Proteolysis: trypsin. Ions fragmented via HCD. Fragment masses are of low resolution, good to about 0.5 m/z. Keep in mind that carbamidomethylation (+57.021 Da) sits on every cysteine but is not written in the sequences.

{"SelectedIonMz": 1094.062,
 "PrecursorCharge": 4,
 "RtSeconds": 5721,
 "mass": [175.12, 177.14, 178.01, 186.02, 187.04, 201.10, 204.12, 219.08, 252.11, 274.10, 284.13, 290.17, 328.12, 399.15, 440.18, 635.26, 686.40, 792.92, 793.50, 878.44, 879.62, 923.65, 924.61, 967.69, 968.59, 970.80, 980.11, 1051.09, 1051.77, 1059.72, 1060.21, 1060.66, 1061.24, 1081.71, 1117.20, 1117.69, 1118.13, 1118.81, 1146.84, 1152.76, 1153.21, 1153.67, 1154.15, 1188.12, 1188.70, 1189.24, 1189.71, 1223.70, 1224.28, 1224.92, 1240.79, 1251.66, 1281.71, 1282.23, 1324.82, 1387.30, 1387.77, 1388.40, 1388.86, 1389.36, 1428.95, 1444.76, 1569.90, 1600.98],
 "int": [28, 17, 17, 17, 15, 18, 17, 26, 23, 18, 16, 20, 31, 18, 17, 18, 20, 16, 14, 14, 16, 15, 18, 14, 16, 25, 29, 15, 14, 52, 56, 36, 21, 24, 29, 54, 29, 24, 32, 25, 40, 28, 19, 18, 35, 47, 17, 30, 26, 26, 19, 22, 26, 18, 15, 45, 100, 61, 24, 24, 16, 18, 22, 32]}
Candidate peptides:
1. AM(+15.99)AVLTDHPYASLTLPDDAAADCLFLRPGQPGLPPFLLHR (90%)
Modified residues: oxidation on M2
Formula: C198H306N52O56S2
Intensity explained: 23%
Cleavages seen: 12 of 39
Neutral mass: 4372.219 Da
Order not fixed by the main ion series: A1-M2, V4-L15, P16-D18, C23-R27, P28-Q30, P31-L33, P34-H39
Fragment annotation:
ion	m/z
y1	175.12
b2-H2O	201.10
b2	219.08
b3	290.17
y7	879.62
y18++	1059.72
y19++	1117.20
y10	1146.84
y20++	1152.76
y21++	1188.12
y22++	1223.70
y25++	1387.30
y13	1428.95
b15	1600.98